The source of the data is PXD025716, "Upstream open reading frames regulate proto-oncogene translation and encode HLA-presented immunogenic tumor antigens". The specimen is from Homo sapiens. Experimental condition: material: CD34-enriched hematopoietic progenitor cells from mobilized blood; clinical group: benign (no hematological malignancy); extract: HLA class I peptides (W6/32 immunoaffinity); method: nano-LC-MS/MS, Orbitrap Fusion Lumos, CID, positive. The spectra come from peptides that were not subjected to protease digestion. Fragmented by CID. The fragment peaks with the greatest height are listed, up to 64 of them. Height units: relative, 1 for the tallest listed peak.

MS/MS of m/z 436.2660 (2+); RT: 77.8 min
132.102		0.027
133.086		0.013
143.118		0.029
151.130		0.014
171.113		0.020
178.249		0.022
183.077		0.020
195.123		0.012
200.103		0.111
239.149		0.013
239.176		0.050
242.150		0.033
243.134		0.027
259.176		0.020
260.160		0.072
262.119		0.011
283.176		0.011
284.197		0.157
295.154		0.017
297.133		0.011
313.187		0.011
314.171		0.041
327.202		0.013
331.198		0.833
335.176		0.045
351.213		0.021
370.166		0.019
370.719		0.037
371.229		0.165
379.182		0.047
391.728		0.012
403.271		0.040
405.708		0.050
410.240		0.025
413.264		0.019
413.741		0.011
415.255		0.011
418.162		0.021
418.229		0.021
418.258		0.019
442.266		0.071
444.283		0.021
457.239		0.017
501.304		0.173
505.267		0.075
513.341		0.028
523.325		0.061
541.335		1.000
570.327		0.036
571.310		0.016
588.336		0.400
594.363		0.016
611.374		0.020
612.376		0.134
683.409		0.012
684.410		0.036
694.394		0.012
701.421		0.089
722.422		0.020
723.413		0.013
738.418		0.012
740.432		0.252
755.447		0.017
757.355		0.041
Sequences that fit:
- GLISGLAQL (prob. 0.99)
Mods: none
Calculated monoisotopic mass: 870.5175 Da
Error: -0.0 ppm
Bond coverage: 7 of 8
Source protein: Ferroportin (SLC40A1, Q9NP59)
Species: Homo sapiens
Ion assignments: 132.102 = y1; 260.160 = y2; 331.198 = y3; 444.283 = y4; 501.304 = y5; 588.336 = y6; 701.421 = y7; 171.113 = b2; 284.197 = b3; 371.229 = b4; 541.335 = b6; 612.376 = b7; 740.432 = b8; 242.150 = y2-H2O; 243.134 = y2-NH3; 313.187 = y3-H2O; 314.171 = y3-NH3; 570.327 = y6-H2O; 571.310 = y6-NH3; 683.409 = y7-H2O; 410.240 = b5-H2O; 523.325 = b6-H2O; 594.363 = b7-H2O; 722.422 = b8-H2O; 143.118 = a2; 513.341 = a6; 200.103 = internal AQ